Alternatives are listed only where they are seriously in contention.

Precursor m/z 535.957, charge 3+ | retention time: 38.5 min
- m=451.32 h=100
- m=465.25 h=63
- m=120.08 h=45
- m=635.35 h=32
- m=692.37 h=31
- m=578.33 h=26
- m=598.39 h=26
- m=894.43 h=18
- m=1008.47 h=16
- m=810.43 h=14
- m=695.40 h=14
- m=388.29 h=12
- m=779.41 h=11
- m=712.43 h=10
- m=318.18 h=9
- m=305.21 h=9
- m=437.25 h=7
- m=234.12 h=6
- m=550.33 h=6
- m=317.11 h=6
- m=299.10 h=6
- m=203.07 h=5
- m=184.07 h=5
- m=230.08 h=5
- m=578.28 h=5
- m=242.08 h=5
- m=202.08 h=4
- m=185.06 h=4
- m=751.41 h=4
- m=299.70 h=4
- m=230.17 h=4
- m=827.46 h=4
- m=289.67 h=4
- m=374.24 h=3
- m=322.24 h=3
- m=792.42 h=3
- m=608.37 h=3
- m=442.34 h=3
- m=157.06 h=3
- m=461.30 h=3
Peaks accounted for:
451.32  y1 +K[+304.2071]
598.39  y2 +F
299.70  y2^2
712.43  y3 +N
827.46  y4 +D
465.25  b1 +[+304.2071]-C[+57.0215]
578.33  b2 +L
635.35  b3 +G
692.37  b4 +G
779.41  b5 +S
894.43  b6 +D
1008.47  b7 +N
695.40  y3-17
810.43  y4-17
437.25  a1
550.33  a2
751.41  a5
184.07  int(GGS-18)
185.06  int(SD-18)
202.08  int(GGS)
203.07  int(SD)
230.08  int(DN)
299.10  int(SDN-18)
317.11  int(SDN)
120.08  imm(F)
305.21  cleaved tag
Assignment: [+304.2071]-C[+57.0215]LGGSDNFK[+304.2071]
Match confidence: confident
Mods: a TMTpro tag on the N-terminus, carbamidomethylation on C1 and a TMTpro tag on K9; Elemental formula: C57[13C]14H114N14[15N]4O21S; Calculated mass: 1604.8478 Da; Bonds covered: 8 of 8; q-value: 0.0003; Source protein: Prostaglandin E synthase 3 (Ptges3, Q9R0Q7); Residues: 40-48; Organism: Mus musculus; Precursor neutral mass: 1604.849 Da; Order not shown by the fragments: none

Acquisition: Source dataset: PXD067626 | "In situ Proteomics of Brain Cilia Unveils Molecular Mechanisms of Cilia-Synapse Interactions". The origin of the sample is Mus musculus. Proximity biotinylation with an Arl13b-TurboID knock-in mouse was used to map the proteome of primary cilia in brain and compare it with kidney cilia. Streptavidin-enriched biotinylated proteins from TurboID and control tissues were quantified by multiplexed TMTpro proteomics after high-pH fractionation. The sample was digested using trypsin. The data were collected using HCD fragmentation.